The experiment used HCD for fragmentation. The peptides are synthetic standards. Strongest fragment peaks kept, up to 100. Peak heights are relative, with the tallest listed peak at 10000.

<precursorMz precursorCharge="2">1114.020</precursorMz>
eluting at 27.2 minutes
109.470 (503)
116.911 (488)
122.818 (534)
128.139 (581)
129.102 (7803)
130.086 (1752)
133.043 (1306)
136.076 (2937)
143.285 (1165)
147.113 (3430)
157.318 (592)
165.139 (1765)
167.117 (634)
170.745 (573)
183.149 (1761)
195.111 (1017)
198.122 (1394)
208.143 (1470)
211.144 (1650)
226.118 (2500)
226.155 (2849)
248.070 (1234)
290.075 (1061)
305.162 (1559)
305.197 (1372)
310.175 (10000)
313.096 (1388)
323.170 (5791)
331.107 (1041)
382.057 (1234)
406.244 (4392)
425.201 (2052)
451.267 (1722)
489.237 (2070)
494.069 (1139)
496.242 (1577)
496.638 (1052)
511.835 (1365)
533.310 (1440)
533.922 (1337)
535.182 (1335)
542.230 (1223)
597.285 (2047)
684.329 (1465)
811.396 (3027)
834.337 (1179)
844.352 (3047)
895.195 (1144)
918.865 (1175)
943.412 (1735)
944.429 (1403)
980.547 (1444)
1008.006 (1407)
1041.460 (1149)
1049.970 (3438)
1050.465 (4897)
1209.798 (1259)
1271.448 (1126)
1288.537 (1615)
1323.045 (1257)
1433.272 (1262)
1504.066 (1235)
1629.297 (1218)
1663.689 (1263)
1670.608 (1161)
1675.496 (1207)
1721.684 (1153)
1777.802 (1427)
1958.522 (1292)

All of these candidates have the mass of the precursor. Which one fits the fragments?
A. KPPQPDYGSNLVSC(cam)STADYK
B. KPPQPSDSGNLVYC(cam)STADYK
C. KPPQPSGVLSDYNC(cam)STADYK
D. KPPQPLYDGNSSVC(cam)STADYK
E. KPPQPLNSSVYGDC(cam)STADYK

D, i.e. KPPQPLYDGNSSVC(cam)STADYK. Ion matches (b and y): 10 for A, 10 for B, 10 for C, 12 for D and 10 for E.

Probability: 0.99
Matched peaks:
y1 +K 147.113
y2 +Y 310.175
y3 +D 425.201
y4 +A 496.242
y5 +T 597.285
y6 +S 684.329
y7 +C(cam) 844.352
y8 +V 943.412
y12 1288.537
y19^2 1049.970
b2 +KP 226.155
b4 +PQ 451.267
y1-H2O 129.102
y1-NH3 130.086
y19-NH3^2 1041.460
b2-H2O 208.143
b3-H2O 305.197
int. PPQ 323.170
int. PLYD 489.237
int. PPQPL 533.310
Imm-C(cam) 133.043
Imm-Y 136.076
y19^2 M+1 1050.465